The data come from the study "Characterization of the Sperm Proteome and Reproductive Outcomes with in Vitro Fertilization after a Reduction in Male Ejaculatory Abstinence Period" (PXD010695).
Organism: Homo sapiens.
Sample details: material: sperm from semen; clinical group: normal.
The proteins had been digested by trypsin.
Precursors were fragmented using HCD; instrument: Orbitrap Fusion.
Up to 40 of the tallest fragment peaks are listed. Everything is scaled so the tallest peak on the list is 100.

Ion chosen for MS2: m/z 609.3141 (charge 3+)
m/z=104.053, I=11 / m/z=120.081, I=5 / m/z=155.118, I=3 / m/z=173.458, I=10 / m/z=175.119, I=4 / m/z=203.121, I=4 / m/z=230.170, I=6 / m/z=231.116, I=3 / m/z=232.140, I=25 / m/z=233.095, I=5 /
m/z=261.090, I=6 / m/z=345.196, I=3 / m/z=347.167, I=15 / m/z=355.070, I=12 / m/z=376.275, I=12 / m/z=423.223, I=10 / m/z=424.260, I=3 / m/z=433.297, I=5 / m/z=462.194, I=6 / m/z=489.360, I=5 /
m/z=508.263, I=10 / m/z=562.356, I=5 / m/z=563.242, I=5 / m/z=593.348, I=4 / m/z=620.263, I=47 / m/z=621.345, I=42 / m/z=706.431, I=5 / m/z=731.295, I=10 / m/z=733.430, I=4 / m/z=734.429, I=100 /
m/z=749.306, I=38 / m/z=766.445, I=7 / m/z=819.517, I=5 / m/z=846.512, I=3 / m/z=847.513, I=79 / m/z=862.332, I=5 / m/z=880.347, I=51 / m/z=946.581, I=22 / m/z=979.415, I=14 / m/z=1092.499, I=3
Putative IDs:
1. (+229.16)-DYLLLVMEGTDDGR, 0.99
Modifications: a TMT 6/10/11-plex tag on the N-terminus | From protein: Adipocyte plasma membrane-associated protein (APMAP, Q9HDC9) | Residues: 225-238 | Protein's organism: Homo sapiens | Neutral mass: 1824.920 Da | Order taken from the database: none
Explained peaks: 175.119 y1+ | 232.140 y2+ | 347.167 y3+ | 462.194 y4+ | 563.242 y5+ | 620.263 y6+ | 749.306 y7+ | 880.347 y8+ | 979.415 y9+ | 1092.499 y10+ | 345.196 b1+ | 508.263 b2+ | 621.345 b3+ | 734.429 b4+ | 847.513 b5+ | 946.581 b6+ | 731.295 y7-H2O+ | 862.332 y8-H2O+ | 593.348 a3+ | 706.431 a4+ | 819.517 a5+ | 203.121 int. VM-CO | 231.116 int. VM | 233.095 int. ME-CO | 261.090 int. ME | 104.053 imm M | 230.170 intact tag